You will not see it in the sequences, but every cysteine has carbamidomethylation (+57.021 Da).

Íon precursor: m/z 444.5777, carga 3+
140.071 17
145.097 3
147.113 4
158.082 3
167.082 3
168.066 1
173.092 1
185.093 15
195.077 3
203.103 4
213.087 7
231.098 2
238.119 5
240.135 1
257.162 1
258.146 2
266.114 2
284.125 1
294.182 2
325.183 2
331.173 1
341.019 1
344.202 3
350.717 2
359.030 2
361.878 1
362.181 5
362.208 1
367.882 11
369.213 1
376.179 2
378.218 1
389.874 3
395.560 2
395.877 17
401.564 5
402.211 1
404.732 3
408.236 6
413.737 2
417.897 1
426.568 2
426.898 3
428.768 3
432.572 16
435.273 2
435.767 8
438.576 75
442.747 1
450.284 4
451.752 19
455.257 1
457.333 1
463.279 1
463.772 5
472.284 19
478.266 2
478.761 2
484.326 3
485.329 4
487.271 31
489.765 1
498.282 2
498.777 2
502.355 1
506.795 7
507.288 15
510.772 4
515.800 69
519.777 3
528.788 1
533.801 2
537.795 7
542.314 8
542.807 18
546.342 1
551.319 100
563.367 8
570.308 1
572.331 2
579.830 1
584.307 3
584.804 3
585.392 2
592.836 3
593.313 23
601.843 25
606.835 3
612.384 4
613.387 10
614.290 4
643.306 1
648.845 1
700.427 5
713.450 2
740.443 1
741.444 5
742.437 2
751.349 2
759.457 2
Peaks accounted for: {"147.113": "y1 +K", "294.182": "y2 +F", "450.284": "y3 +R", "563.367": "y4 +L", "700.427": "y5 +H", "350.717": "y5++", "428.768": "y6++ +R", "472.284": "y7++ +S", "515.800": "y8++ +S", "344.202": "y8+++", "551.319": "y9++ +A", "367.882": "y9+++", "601.843": "y10++ +T", "401.564": "y10+++", "231.098": "b2 +ET", "519.777": "b9++", "593.313": "b10++ +F", "546.342": "y4-NH3", "463.279": "y7-H2O++", "463.772": "y7-NH3++", "506.795": "y8-H2O++", "507.288": "y8-NH3++", "542.314": "y9-H2O++", "542.807": "y9-NH3++", "592.836": "y10-H2O++", "213.087": "b2-H2O", "284.125": "b3-H2O", "614.290": "b6-H2O", "751.349": "b7-H2O", "376.179": "b7-H2O++", "510.772": "b9-H2O++", "584.307": "b10-H2O++", "584.804": "b10-NH3++", "203.103": "a2", "438.576": "precursor-H2O+++", "145.097": "internal TA-CO", "173.092": "internal TA", "331.173": "internal SSR", "402.211": "internal ASSR"}
Rank 1: ETASSRHLRFK, probability 0.99
PTMs: none; Formula: C57H94N20O17; Theoretical neutral mass: 1330.7106 Da; Precursor error: +0.5 ppm; Intensity explained: 64%; Backbone bonds with an ion: 10 of 10; Protein: Leucine zipper protein 1 (LUZP1, Q86V48); Organism: Homo sapiens

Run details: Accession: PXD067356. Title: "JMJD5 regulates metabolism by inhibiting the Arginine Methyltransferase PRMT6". The study covers Homo sapiens and Mus musculus. Conditions of this sample: genotype: JMJD5 catalytically dead mutant. For digestion, trypsin was used. Fragmentation: HCD; instrument: Orbitrap Fusion Lumos.